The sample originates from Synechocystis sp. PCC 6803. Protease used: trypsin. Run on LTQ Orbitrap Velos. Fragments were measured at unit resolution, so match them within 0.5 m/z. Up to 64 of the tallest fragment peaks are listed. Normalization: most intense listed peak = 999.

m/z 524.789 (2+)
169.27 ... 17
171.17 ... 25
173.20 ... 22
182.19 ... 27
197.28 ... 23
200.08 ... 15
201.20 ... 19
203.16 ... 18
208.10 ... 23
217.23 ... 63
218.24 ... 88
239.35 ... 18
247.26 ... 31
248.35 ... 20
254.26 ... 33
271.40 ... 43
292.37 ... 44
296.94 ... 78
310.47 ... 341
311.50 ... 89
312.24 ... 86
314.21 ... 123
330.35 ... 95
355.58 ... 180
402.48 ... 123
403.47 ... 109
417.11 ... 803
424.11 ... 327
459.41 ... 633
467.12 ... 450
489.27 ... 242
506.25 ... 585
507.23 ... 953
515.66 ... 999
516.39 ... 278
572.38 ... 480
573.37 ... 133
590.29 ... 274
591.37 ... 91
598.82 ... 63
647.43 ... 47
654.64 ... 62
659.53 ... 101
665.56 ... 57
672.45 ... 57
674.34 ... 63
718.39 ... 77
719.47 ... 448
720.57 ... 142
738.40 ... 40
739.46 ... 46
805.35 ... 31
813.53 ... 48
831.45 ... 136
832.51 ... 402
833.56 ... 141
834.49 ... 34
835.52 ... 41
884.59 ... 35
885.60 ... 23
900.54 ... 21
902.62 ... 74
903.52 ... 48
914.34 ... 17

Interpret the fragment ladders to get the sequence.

With a charge of 2+, the precursor at m/z 524.789 amounts to 1047.563 Da as a neutral molecule.

y-ion ladder, read starting at the C-terminus, from H2O plus a proton (19.018):
y2 218.24: +199.22 = maybe A + K/Q; order not shown
y4 402.48: +184.24 = maybe A + L/I, or P + S; order not shown
y5 459.41: +56.93 = G
y6 572.38: +112.97 = L/I
y7 719.47: +147.09 = perhaps F, or M(+15.99)
y8 832.51: +113.04 = L/I
Gap from the last y ion to MH+: 216.06 = maybe C + L/I, or D + T, or E + S; order not shown

b ladder, starting at 1.007 for a proton, read from the N-terminus:
b2 217.23: +216.22 = maybe C + L/I, or D + T, or E + S; order not shown
b3 330.35: +113.12 = L/I
b5 590.29: +259.94 = maybe E + M, or F + L/I, or L/I + M(+15.99), or P + Y; order not shown
b6 647.43: +57.14 = G
b7 718.39: +70.96 = A
b8 831.45: +113.06 = L/I
b9 902.62: +71.17 = A
Beyond the last b ion, up to the whole peptide (MH+, less water): 127.94 = K/Q

What the steps support is (216.22 Da)L(147.09 Da)LGALA(K/Q); they leave the rest open. Leu and Ile weigh the same, so both are written L.

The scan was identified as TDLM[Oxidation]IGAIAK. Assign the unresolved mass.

TD weighs 216.075, for the gap of 216.22.
M[Oxidation] weighs 147.035, for the gap of 147.09.
Calculated mass 1047.563 Da; observed 1047.563 Da.

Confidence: almost certain
Annotation: 201.20 y2-NH3, 217.23 b2, 218.24 y2, 312.24 b3-H2O, 314.21 y3-NH3, 330.35 b3, 402.48 y4, 417.11 y8^2, 459.41 y5, 515.66 prec-H2O^2, 572.38 y6, 573.37 y6 isotope, 590.29 b5, 591.37 b5 isotope, 647.43 b6, 718.39 b7, 719.47 y7, 720.57 y7 isotope, 813.53 b8-H2O, 831.45 b8, 832.51 y8, 833.56 y8 isotope, 884.59 b9-H2O, 885.60 b9-H2O isotope, 902.62 b9, 903.52 b9 isotope